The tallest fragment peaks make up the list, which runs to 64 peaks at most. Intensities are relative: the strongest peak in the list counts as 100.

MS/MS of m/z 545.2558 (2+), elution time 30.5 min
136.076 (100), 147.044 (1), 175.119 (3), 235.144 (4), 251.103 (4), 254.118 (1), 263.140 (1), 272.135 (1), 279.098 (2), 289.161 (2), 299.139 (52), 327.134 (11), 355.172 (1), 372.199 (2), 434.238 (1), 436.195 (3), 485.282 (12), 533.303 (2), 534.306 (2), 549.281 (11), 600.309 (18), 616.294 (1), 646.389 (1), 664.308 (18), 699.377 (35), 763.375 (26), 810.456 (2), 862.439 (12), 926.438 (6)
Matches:
#1 YYVDLM[Oxidation]NR	99%
Molecular formula: C48H72N12O15S | Theoretical neutral mass: 1088.4961 Da | Mass error: +0.9 ppm | Intensity explained: 94% | Backbone bonds with an ion: 7 of 7 | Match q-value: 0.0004 | Protein's organism: Olea europaea | Measured neutral mass: 1088.497 Da | Order not fixed by the main ion series: none
Fragment annotation: y1 = 175.12, y2 = 289.16, y3 = 436.20, y4 = 549.28, y5 = 664.31, y6 = 763.38, y7 = 926.44, b2 = 327.13, y2-NH3 = 272.14, y3-CH4SO = 372.20, y4-CH4SO = 485.28, y5-CH4SO = 600.31, y6-CH4SO = 699.38, y7-CH4SO = 862.44, a2 = 299.14, internal-YV-CO = 235.14, internal-YV = 263.14, Y immonium = 136.08

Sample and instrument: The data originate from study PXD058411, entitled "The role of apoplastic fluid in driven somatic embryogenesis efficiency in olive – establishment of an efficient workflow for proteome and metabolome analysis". Taxonomy: Olea europaea subsp. europaea. Sample details: strain: cultivar Galega vulgar, embryogenic line; material: conditioned culture medium (secretome). Proteins were cut into peptides with trypsin. What were the spectra measured on? Orbitrap Exploris 240.